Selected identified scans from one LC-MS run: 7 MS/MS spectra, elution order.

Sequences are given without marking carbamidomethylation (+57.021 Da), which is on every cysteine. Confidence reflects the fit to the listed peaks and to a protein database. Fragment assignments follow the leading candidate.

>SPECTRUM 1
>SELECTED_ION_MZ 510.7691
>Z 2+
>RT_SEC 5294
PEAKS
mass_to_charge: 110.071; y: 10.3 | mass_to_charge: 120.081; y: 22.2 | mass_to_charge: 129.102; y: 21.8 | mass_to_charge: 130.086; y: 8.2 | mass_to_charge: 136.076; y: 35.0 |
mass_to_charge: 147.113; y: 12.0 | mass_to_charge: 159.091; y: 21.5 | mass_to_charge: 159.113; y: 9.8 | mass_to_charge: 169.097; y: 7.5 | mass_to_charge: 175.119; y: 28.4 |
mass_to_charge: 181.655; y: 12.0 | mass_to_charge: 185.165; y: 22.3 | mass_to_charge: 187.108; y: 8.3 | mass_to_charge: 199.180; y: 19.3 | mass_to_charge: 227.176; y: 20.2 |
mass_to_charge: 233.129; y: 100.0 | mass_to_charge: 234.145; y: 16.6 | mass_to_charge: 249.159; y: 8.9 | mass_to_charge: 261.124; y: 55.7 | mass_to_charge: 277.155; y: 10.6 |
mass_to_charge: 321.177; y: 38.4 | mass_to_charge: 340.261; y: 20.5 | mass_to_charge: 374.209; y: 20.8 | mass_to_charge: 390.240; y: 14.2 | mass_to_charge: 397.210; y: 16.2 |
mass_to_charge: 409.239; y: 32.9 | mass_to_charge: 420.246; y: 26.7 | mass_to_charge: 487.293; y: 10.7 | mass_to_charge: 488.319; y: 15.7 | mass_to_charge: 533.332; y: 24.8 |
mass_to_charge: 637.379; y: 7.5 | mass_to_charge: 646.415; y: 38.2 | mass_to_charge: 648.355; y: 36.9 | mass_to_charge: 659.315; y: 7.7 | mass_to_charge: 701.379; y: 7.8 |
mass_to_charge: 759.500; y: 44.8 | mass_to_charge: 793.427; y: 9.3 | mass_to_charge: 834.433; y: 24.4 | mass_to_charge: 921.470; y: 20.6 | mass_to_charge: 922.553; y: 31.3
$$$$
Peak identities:
y5 648.355
y1 175.119
y6 834.433
imm. W 159.091
y7 921.470
y4 488.319
a2 159.113
b2 187.108
b2-H2O 169.097
Candidate: VSWCTVLR
Confidence: confident

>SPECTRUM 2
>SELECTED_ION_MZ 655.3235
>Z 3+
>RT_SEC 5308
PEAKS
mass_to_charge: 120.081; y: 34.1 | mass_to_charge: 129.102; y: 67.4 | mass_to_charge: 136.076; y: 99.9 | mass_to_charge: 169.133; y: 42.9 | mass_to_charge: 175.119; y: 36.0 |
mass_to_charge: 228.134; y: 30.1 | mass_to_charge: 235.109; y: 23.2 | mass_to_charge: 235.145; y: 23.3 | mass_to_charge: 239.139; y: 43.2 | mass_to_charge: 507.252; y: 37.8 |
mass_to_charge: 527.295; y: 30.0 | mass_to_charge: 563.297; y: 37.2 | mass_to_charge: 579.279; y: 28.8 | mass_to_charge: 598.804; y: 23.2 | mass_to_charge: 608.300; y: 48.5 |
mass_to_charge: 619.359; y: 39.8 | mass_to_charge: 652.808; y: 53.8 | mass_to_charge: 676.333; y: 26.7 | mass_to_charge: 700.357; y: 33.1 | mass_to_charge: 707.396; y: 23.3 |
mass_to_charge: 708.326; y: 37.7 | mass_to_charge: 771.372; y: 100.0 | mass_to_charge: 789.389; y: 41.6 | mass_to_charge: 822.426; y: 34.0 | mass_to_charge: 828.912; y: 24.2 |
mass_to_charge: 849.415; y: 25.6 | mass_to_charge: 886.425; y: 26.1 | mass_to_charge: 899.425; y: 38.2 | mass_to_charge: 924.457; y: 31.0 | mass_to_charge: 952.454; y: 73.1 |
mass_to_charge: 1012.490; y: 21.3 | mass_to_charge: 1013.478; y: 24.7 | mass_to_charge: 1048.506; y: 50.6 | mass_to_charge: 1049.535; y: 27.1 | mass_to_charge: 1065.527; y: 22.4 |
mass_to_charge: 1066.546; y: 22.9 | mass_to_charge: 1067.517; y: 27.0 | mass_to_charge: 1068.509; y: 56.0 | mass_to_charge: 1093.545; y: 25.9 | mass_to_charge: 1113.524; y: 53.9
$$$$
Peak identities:
y7 771.372
imm. Y 136.076
b8 952.454
b9-NH3 1048.506
y6 608.300
b7 789.389
y8 899.425
y5 507.252
y1 175.119
imm. F 120.081
a8 924.457
y10-H2O++ 579.279
b16-H2O++ 886.425
internal AY 235.109
b9 1065.527
Candidate: FERPSTAYLQYTSGSTR
Confidence: fairly confident

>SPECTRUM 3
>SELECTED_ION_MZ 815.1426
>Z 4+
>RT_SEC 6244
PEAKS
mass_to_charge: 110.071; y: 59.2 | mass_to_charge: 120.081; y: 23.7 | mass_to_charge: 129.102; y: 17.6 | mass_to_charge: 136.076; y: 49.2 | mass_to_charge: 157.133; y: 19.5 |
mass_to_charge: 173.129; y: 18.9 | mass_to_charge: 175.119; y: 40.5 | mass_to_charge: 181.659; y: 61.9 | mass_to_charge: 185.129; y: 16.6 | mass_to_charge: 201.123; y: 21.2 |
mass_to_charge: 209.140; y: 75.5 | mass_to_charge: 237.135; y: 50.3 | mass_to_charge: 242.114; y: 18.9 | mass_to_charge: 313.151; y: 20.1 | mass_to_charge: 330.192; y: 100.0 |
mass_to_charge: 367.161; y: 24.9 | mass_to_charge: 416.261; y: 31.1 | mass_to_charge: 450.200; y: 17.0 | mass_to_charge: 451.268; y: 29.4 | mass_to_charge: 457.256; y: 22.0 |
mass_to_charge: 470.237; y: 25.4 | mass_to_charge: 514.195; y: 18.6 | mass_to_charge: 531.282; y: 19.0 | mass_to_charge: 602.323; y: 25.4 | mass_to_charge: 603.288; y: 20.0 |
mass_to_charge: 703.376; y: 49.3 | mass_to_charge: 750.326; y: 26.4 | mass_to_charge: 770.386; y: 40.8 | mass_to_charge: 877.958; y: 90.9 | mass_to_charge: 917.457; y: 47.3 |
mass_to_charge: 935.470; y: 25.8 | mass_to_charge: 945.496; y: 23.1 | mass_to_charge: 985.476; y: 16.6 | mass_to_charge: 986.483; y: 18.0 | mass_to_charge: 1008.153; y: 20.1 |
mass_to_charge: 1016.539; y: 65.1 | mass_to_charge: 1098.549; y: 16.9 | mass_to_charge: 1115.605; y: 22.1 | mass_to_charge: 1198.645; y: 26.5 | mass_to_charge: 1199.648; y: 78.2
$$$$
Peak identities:
a2 209.140
y9 1016.539
imm. H 110.071
b2 237.135
y6 703.376
y1 175.119
y3 416.261
b7 750.326
y5 602.323
internal PPGD 367.161
y8 945.496
y10 1115.605
internal PGGT 313.151
b6 603.288
y4 531.282
internal PPGDM[+15.9949] 514.195
y21++ 1098.549
Candidate: HVPPGDM[+15.9949]PGGTAAADAAHTEDKVAELTADLQR
Confidence: fairly confident

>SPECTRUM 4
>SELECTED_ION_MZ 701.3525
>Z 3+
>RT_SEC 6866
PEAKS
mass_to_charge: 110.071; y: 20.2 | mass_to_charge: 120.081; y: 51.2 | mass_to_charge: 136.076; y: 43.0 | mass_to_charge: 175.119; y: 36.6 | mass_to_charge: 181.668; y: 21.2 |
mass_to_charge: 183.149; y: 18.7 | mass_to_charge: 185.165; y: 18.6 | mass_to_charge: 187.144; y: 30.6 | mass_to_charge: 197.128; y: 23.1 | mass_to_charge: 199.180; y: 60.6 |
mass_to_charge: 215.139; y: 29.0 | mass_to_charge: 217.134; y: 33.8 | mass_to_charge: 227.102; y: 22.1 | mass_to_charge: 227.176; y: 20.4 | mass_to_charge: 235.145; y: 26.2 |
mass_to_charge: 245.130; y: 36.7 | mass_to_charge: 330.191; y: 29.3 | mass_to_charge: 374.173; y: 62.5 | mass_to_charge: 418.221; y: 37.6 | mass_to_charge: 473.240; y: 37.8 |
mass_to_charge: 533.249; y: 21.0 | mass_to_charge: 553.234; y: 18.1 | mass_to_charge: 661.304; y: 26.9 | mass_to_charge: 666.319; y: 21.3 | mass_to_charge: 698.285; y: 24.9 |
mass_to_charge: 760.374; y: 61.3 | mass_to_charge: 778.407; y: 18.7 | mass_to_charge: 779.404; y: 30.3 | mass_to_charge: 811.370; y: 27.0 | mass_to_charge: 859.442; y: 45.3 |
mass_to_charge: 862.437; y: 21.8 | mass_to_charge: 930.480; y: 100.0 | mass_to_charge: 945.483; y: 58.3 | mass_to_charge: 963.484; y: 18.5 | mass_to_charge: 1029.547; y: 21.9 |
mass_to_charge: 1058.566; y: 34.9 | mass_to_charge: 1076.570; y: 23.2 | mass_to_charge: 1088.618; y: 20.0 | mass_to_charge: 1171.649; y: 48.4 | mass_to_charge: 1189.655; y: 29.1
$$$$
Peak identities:
y8 930.480
y6 760.374
y7 859.442
imm. Y 136.076
y3 418.221
b2-H2O 245.130
y1 175.119
y5 661.304
a2 235.145
internal PEMPEN 698.285
y9 1029.547
y4 533.249
Candidate: VYPEMPENLVAVVQDGWR
Confidence: fairly confident

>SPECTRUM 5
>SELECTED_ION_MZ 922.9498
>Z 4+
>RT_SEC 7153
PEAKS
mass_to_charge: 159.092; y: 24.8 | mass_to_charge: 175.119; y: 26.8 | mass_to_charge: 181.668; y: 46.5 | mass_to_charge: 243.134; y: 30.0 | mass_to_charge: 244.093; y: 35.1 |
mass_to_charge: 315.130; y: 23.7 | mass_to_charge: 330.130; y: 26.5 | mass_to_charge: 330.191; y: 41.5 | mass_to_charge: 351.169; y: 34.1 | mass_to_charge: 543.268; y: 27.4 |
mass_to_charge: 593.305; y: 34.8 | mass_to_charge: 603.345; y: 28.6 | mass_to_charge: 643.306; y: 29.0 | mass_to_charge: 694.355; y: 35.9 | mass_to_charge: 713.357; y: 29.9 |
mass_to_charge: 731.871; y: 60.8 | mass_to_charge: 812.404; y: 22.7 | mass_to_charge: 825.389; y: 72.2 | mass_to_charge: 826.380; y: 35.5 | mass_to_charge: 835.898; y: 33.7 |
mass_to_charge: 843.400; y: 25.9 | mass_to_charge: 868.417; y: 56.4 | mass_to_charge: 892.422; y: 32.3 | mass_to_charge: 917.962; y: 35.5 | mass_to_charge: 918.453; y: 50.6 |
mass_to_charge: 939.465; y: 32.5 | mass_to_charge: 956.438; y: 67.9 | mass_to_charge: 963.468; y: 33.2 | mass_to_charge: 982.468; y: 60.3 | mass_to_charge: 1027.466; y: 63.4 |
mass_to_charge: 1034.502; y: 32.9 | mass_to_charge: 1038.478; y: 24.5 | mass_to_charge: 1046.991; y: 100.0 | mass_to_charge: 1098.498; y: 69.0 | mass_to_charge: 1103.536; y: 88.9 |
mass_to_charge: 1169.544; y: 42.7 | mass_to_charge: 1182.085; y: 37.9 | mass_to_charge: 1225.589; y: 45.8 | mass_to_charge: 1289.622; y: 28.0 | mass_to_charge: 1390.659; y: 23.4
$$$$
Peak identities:
y18++ 1046.991
y19++ 1103.536
y12++ 731.871
y17++ 982.468
y15++ 868.417
precursor-H2O++++ 918.453
y10-NH3 1169.544
y16++ 917.962
internal DAG 244.093
y6-NH3++ 351.169
internal IE 243.134
b8 713.357
y23++ 1289.622
y9++ 543.268
y1 175.119
internal AEE 330.130
y18-NH3++ 1038.478
b9 812.404
Candidate: AAIDAGDVVVAEESGVIEEVSADYITVMHDNGTRR
Confidence: fairly confident

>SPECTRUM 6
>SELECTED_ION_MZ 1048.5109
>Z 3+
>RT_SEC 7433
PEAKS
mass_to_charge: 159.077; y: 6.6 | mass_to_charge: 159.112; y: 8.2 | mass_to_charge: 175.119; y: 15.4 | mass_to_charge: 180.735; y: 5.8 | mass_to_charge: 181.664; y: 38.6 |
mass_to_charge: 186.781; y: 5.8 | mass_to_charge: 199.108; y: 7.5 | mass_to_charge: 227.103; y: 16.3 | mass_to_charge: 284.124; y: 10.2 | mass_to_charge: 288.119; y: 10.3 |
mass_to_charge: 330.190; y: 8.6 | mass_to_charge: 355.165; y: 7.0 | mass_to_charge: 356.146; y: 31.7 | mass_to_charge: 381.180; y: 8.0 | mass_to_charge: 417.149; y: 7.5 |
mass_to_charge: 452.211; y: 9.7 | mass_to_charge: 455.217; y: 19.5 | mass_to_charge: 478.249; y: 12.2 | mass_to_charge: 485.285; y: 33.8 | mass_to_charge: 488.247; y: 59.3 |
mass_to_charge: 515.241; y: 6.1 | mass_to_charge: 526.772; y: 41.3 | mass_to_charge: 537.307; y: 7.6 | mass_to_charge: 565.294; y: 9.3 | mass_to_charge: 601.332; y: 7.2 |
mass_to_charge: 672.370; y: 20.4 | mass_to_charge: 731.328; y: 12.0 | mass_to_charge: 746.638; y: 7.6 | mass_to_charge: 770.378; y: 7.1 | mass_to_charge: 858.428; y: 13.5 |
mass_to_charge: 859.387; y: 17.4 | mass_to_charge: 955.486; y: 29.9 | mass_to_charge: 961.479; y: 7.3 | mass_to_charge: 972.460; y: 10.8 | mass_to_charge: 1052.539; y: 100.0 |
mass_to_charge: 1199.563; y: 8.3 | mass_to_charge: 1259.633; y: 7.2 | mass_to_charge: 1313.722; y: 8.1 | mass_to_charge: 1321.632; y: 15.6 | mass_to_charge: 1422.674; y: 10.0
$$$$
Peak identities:
y10 1052.539
y4 488.247
y10++ 526.772
internal PEE 356.146
y9 955.486
y6 672.370
internal VPEE 455.217
internal PE 227.103
y13-CH4SO 1321.632
y1 175.119
y8 858.428
y9++ 478.249
internal PEEVFE 731.328
internal ATD 288.119
internal PGE 284.124
internal PPGEA 452.211
a2 159.112
internal PPGE 381.180
internal PE-CO 199.108
y5 601.332
b7-H2O 770.378
internal PGEA 355.165
internal TG 159.077
Candidate: SVPEEVFEQIATDVLTGEM[+15.9949]PPGEALPSER
Confidence: fairly confident

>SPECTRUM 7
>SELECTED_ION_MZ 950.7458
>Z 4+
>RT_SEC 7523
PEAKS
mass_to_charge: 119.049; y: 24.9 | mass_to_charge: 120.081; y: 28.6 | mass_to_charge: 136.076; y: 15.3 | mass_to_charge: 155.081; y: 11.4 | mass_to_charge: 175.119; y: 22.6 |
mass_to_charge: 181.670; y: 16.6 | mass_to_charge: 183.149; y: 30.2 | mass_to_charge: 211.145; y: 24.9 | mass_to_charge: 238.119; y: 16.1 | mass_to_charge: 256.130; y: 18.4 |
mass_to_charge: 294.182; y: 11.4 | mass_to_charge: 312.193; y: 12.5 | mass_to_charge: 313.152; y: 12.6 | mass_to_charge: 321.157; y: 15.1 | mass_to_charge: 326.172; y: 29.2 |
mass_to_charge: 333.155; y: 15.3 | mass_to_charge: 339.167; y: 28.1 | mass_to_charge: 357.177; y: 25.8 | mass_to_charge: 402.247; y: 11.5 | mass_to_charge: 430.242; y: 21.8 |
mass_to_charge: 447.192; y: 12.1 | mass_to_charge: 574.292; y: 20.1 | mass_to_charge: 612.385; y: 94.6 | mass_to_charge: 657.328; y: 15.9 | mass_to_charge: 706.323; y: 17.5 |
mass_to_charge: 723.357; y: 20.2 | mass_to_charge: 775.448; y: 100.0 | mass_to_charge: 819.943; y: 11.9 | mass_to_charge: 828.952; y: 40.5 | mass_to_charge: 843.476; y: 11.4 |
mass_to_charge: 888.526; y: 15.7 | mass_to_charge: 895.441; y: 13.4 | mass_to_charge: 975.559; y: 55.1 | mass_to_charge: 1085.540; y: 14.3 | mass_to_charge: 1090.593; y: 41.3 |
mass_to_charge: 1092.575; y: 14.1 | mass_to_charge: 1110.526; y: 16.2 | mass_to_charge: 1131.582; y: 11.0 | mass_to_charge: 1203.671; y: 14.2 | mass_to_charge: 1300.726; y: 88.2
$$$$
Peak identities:
y6 775.448
y5 612.385
y11 1300.726
y8 975.559
y9 1090.593
y15++ 828.952
internal PI-CO 183.149
internal PLD 326.172
imm. F 120.081
internal PGTT 357.177
internal PI 211.145
y1 175.119
b6 723.357
internal PITFD 574.292
internal PGT 256.130
b6-NH3 706.323
b10 1110.526
internal PGT-H2O 238.119
y7 888.526
imm. Y 136.076
b3 333.155
y10 1203.671
b8 895.441
internal SQP 313.152
internal PIT 312.193
y15-H2O++ 819.943
y3 402.247
internal PG 155.081
internal PIT-H2O 294.182
Candidate: AFNYNLATSQPITFDTLFVPGTTPLDSIYPIVQR
Confidence: fairly confident

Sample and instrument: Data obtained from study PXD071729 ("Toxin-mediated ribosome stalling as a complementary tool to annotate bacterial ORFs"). organism=Mycobacterium tuberculosis H37Rv. Protein cleavage by trypsin. Tandem mass spectra were obtained on Orbitrap Eclipse.